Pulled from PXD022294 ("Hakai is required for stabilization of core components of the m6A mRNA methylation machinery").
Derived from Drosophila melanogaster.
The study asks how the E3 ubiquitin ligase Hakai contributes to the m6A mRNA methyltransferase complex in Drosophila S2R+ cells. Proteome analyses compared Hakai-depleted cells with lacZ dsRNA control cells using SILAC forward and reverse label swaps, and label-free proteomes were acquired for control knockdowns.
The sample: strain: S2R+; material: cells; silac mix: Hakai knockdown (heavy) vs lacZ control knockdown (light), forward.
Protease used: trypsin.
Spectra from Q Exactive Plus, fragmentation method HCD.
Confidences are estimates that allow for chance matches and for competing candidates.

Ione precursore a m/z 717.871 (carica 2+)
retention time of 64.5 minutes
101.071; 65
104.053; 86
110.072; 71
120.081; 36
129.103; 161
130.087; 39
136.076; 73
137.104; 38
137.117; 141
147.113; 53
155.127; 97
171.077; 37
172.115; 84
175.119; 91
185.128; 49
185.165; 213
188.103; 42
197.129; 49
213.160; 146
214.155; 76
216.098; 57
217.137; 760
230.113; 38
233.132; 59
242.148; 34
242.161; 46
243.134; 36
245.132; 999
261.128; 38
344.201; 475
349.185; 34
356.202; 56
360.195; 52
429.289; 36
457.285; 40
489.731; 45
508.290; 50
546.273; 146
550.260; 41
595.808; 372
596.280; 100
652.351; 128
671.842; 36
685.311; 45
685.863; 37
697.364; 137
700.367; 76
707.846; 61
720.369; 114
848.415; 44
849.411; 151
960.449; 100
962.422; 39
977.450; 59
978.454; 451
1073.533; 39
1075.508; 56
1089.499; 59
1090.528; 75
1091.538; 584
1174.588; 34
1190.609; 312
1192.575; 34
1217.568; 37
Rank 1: MLVIEEC[Nethylmaleimide]K[Label:13C(6)15N(2)]NSK[Label:13C(6)15N(2)], probability 99%
Elemental formula: C48[13C]12H103N11[15N]4O20S2; Share of listed intensity explained: 73%; Bonds covered: 9 of 10; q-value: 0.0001; Order taken from the database: C7-K8
Peak assignments:
y1: 155.13
y2: 242.16
y3: 356.20
y5: 720.37
y6: 849.41
y7: 978.45
y7^2: 489.73
y8: 1091.54
y8^2: 546.27
y9: 1190.61
y9^2: 595.81
y10^2: 652.35
b2: 245.13
b3: 344.20
b4: 457.29
y1-H2O: 137.12
y7-H2O: 960.45
y8-H2O: 1073.53
b6-H2O: 697.36
a2: 217.14
a4: 429.29
int LV-CO: 185.17
int LV: 213.16
int IE: 243.13
immonium M: 104.05